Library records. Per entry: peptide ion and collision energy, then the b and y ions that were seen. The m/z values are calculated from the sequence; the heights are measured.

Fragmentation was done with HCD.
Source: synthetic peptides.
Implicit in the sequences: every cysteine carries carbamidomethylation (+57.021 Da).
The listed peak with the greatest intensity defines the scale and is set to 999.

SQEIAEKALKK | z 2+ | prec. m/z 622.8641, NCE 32
147.113	260	y1
216.098	999	b2
275.208	160	y2
345.140	719	b3
388.292	60	y3
458.225	120	b4
459.329	150	y4
515.319	140	y9(2+)
529.262	60	b5
579.348	70	y10(2+)
587.424	170	y5
658.304	50	b6
716.466	240	y6
787.504	779	y7
857.436	160	b8
900.588	490	y8
970.520	170	b9
1029.630	649	y9
1098.615	40	b10

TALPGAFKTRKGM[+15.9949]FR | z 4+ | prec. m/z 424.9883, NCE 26
173.092	110	b2
286.176	10	b3
438.908	30	y11(3+)
456.248	10	y7(2+)
471.259	999	y12(3+)
508.954	240	y13(3+)
520.295	20	y8(2+)
532.633	30	y14(3+)
593.829	20	y9(2+)
629.348	20	y10(2+)
657.859	100	y11(2+)
658.356	70	b7
706.385	120	y12(2+)

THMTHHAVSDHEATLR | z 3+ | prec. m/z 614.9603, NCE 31
175.119	130	y1
239.114	959	b2
288.203	20	y2
363.698	280	y6(2+)
370.154	360	b3
373.164	250	b6(2+)
389.251	50	y3
408.682	260	b7(2+)
421.212	40	y7(2+)
458.216	150	b8(2+)
460.288	230	y4
464.728	90	y8(2+)
471.202	70	b4
501.732	30	b9(2+)
514.262	100	y9(2+)
549.781	140	y10(2+)
559.246	120	b10(2+)
589.330	250	y5
608.261	150	b5
618.310	480	y11(2+)
627.775	60	b11(2+)
686.839	280	y12(2+)
692.297	60	b12(2+)
726.389	320	y6
727.815	20	b13(2+)
737.363	360	y13(2+)
745.320	40	b6
778.339	20	b14(2+)
802.884	999	y14(2+)
816.357	60	b7
841.416	110	y7
871.413	30	y15(2+)
915.425	30	b8
928.448	370	y8
1027.517	280	y9
1098.554	230	y10
1117.484	70	b10
1235.613	90	y11

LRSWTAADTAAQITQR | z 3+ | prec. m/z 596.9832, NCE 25
175.119	112	y1
259.158	25	y4(2+)
270.192	25	b2
303.178	125	y2
323.188	87	y5(2+)
358.198	37	b6(2+)
358.706	137	y6(2+)
393.716	62	b7(2+)
394.225	75	y7(2+)
404.225	624	y3
444.749	75	y8(2+)
451.230	137	b8(2+)
501.754	512	b9(2+)
502.262	225	y9(2+)
517.309	637	y4
537.272	225	b10(2+)
537.781	100	y10(2+)
543.304	37	b4
572.791	200	b11(2+)
573.299	62	y11(2+)
636.820	150	b12(2+)
644.352	87	b5
645.368	724	y5
693.362	50	b13(2+)
715.389	200	b6
716.405	999	y6
743.886	37	b14(2+)
786.426	200	b7
787.442	362	y7
838.429	37	y15(2+)
888.490	100	y8
901.453	237	b8
1002.500	137	b9
1003.517	137	y9
1073.537	162	b10
1074.554	100	y10
1144.575	100	b11
1145.591	37	y11
1272.633	50	b12

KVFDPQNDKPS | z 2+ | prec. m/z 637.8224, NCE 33
203.103	999	y2
228.171	100	b2
331.198	90	y3
375.239	70	b3
393.193	40	y7(2+)
446.225	20	y4
490.266	340	b4
560.267	30	y5
585.301	30	b10(2+)
715.377	30	b6
785.379	310	y7
829.420	20	b7
900.406	40	y8
944.447	90	b8
1047.474	110	y9
1072.542	130	b9
1146.543	40	y10

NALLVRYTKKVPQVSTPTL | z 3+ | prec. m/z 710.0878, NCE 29
132.102	300	y1
186.087	216	b2
233.150	250	y2
299.171	283	b3
330.202	999	y3
431.250	100	y4
518.282	33	y5
594.367	117	b10(2+)
643.901	266	b11(2+)
667.425	33	b6
692.427	67	b12(2+)
756.456	166	b13(2+)
805.991	283	b14(2+)
842.462	100	y8
849.507	133	b15(2+)
900.031	982	b16(2+)
915.546	50	y16(2+)
931.536	67	b8
941.530	33	y9
948.557	33	b17(2+)
972.088	83	y17(2+)
999.081	183	b18(2+)
1059.631	117	b9
1187.726	67	b10
1286.794	133	b11

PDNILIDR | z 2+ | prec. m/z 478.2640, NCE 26
175.119	240	y1
213.087	370	b2
290.146	110	y2
327.130	500	b3
403.230	310	y3
440.214	240	b4
516.314	999	y4
553.298	90	b5
629.398	270	y5
666.382	20	b6
743.441	639	y6
781.409	40	b7
858.468	809	y7

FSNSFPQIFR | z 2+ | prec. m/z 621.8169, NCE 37
175.119	150	y1
235.108	100	b2
322.187	80	y2
330.695	60	y5(2+)
349.151	40	b3
435.271	50	y3
436.183	30	b4
563.330	50	y4
660.383	999	y5
807.451	190	y6
894.483	200	y7
1008.526	160	y8
1095.558	120	y9

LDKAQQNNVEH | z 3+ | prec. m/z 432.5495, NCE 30
156.077	999	y1
229.118	110	b2
285.119	320	y2
384.188	200	y3
428.250	90	b4
498.231	190	y4
534.265	200	y9(2+)
556.309	110	b5
591.779	679	y10(2+)
612.274	200	y5
684.367	60	b6
740.332	80	y6
868.391	60	y7
939.428	160	y8

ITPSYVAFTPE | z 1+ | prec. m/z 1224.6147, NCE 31
215.139	254	b2
245.113	999	y2
346.161	285	y3
562.287	174	b5
661.356	365	b6
732.393	365	b7
879.461	238	b8
980.509	206	b9

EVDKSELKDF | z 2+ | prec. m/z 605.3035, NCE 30
166.086	999	y1
229.118	222	b2
281.113	345	y2
344.145	37	b3
409.208	160	y3
433.735	111	y7(2+)
491.248	234	y8(2+)
522.292	136	y4
522.764	518	b9(2+)
540.782	99	y9(2+)
738.367	173	y6
801.399	136	b7
866.462	86	y7
929.494	123	b8
981.489	210	y8

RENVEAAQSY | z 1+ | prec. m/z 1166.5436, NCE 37
182.081	289	y1
286.151	579	b2
400.194	447	b3
499.262	158	b4
628.305	999	b5
699.342	342	b6
770.379	605	b7
881.400	579	y8
898.438	289	b8
985.470	237	b9